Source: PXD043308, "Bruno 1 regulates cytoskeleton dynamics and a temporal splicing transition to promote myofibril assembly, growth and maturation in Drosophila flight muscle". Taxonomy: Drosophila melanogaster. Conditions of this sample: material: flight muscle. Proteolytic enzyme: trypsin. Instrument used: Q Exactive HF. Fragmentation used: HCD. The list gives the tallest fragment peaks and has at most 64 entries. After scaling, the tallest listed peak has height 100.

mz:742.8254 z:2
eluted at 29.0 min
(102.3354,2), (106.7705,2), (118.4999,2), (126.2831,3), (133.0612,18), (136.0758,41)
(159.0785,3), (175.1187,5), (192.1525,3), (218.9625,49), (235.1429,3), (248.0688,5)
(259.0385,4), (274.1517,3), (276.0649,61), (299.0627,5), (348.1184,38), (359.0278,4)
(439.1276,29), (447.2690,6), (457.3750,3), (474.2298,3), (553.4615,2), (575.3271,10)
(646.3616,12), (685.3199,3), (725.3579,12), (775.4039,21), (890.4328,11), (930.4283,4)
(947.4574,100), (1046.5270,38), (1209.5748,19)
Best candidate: DC[Carbamidomethyl]YVGDEAQSK[Carbamidomethyl]R (prob. 75%)
Measured neutral mass: 1483.636 Da
Assigned peaks: y1 +R at 175.1187, y3 +SK[Carbamidomethyl] at 447.2690, y4 +Q at 575.3271, y5 +A at 646.3616, y6 +E at 775.4039, y7 +D at 890.4328, y8 +G at 947.4574, y8^2+ at 474.2298, y9 +V at 1046.5270, y10 +Y at 1209.5748, y11^2+ +C[Carbamidomethyl] at 685.3199, b2 +DC[Carbamidomethyl] at 276.0649, b3 +Y at 439.1276, y8-NH3 at 930.4283, a2 at 248.0688, Imm-Y at 136.0758